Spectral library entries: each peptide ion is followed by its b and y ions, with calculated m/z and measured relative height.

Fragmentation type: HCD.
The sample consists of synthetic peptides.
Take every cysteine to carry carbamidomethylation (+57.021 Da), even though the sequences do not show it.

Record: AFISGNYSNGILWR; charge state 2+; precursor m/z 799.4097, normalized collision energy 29
> 175.119 43 (y1),
> 219.113 73 (b2),
> 332.197 20 (b3),
> 361.198 17 (y2),
> 474.282 40 (y3),
> 644.388 25 (y5),
> 690.357 17 (y12++),
> 758.431 18 (y6),
> 845.463 47 (y7),
> 1008.526 42 (y8),
> 1122.569 20 (y9),
> 1179.591 45 (y10),
> 1266.623 100 (y11),
> 1379.707 15 (y12)

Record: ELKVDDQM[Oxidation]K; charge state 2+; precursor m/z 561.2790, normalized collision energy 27
> 147.113 87 (y1),
> 422.207 30 (y3),
> 440.216 78 (y7++),
> 470.297 19 (b4),
> 496.758 100 (y8++),
> 537.234 16 (y4),
> 652.261 61 (y5),
> 700.351 31 (b6),
> 751.329 99 (y6),
> 879.424 30 (y7),
> 975.445 32 (b8)

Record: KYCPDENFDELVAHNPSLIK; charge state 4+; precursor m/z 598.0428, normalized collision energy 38
> 147.113 76 (y1),
> 187.144 3 (y3++),
> 260.197 39 (y2),
> 292.166 17 (b2),
> 373.281 8 (y3),
> 404.737 36 (y7++),
> 440.256 29 (y8++),
> 452.196 100 (b3),
> 460.313 5 (y4),
> 489.790 21 (y9++),
> 546.332 14 (y10++),
> 557.366 83 (y5),
> 610.854 5 (y11++),
> 664.276 50 (b5),
> 668.367 28 (y12++),
> 671.409 53 (y6),
> 793.319 28 (b6),
> 808.468 36 (y7),
> 879.505 63 (y8),
> 907.361 26 (b7),
> 978.573 30 (y9)

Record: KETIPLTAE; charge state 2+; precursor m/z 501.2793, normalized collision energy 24
> 148.060 65 (y1),
> 219.098 79 (y2),
> 258.145 14 (b2),
> 285.168 6 (b5++),
> 320.145 25 (y3),
> 341.710 2 (b6++),
> 359.193 3 (b3),
> 392.234 17 (b7++),
> 427.753 3 (b8++),
> 433.229 2 (y4),
> 472.277 74 (b4),
> 530.282 100 (y5),
> 569.329 7 (b5),
> 643.366 2 (y6),
> 682.413 38 (b6),
> 783.461 58 (b7),
> 854.498 42 (b8)

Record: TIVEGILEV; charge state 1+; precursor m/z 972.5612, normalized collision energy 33
> 215.139 100 (b2),
> 314.207 55 (b3),
> 500.271 68 (b5),
> 613.356 31 (b6)

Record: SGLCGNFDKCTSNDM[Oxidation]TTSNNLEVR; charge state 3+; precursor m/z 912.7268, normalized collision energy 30
> 175.119 40 (y1),
> 258.145 26 (b3),
> 274.187 48 (y2),
> 403.230 33 (y3),
> 418.175 17 (b4),
> 516.314 15 (y4),
> 630.357 25 (y5),
> 744.400 33 (y6),
> 778.809 9 (b14++),
> 831.432 100 (y7),
> 932.480 100 (y8),
> 1033.527 71 (y9),
> 1074.470 20 (y18++),
> 1139.461 22 (b10),
> 1160.002 17 (y20++),
> 1180.563 19 (y10),
> 1240.018 20 (y21++),
> 1240.509 26 (b11),
> 1295.590 20 (y11)

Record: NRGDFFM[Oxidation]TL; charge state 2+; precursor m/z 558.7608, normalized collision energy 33
> 132.102 11 (y1),
> 233.150 34 (y2),
> 271.151 4 (b2),
> 295.638 1 (b5++),
> 369.172 5 (b6++),
> 380.185 3 (y3),
> 442.690 5 (b7++),
> 443.200 28 (b4),
> 493.213 2 (b8++),
> 527.253 4 (y4),
> 590.268 51 (b5),
> 737.337 100 (b6),
> 884.372 30 (b7),
> 985.420 5 (b8)

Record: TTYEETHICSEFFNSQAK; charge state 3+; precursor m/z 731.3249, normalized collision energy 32
> 147.113 28 (y1),
> 203.103 96 (b2),
> 218.150 32 (y2),
> 346.208 11 (y3),
> 366.166 8 (b3),
> 431.682 6 (b7++),
> 433.241 32 (y4),
> 547.283 51 (y5),
> 609.266 7 (y10++),
> 694.352 56 (y6),
> 734.338 47 (y12++),
> 784.862 29 (y13++),
> 841.420 51 (y7),
> 849.383 28 (y14++),
> 913.904 53 (y15++),
> 970.463 23 (y8),
> 995.436 99 (y16++),
> 1045.960 14 (y17++),
> 1057.495 44 (y9),
> 1217.526 100 (y10),
> 1330.610 50 (y11),
> 1467.669 10 (y12)

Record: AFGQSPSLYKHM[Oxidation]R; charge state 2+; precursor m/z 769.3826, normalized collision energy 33
> 175.119 29 (y1),
> 219.113 57 (b2),
> 276.134 18 (b3),
> 322.154 9 (y2),
> 459.213 28 (y3),
> 491.225 31 (b5),
> 524.274 56 (y8++),
> 567.790 34 (y9++),
> 587.308 27 (y4),
> 660.330 50 (y11++),
> 733.864 7 (y12++),
> 750.372 27 (y5),
> 950.488 9 (y7),
> 1047.540 100 (y8),
> 1134.572 31 (y9),
> 1319.652 6 (y11)

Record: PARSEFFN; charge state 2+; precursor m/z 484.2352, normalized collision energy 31
> 133.061 73 (y1),
> 169.097 2 (b2),
> 271.140 8 (b5++),
> 280.129 16 (y2),
> 325.198 5 (b3),
> 344.674 21 (b6++),
> 412.230 2 (b4),
> 418.208 3 (b7++),
> 427.198 1 (y3),
> 541.273 45 (b5),
> 688.341 100 (b6),
> 799.373 3 (y6),
> 835.410 49 (b7),
> 870.410 6 (y7)

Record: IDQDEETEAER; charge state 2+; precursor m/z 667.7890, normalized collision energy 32
> 175.119 23 (y1),
> 229.118 30 (b2),
> 303.148 1 (y5++),
> 304.162 13 (y2),
> 357.177 11 (b3),
> 375.199 38 (y3),
> 472.204 9 (b4),
> 504.241 32 (y4),
> 553.733 6 (y9++),
> 601.246 1 (b5),
> 605.289 71 (y5),
> 611.247 1 (y10++),
> 734.332 63 (y6),
> 863.374 66 (y7),
> 960.379 8 (b8),
> 978.401 100 (y8),
> 1106.460 35 (y9),
> 1221.487 58 (y10)